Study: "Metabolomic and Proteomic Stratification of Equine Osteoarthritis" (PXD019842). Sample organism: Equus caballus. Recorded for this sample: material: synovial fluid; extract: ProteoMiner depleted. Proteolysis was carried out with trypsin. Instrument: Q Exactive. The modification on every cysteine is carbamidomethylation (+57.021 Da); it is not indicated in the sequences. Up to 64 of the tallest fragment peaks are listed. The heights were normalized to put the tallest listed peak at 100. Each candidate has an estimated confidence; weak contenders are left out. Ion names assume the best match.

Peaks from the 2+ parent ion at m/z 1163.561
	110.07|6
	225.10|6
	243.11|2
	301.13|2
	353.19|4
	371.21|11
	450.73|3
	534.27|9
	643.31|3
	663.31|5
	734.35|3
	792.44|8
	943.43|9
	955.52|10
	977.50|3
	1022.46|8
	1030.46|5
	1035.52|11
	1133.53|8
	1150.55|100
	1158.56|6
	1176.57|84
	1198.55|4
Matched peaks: -
Proposed peptide: not identified
Observed mass: 2325.107 Da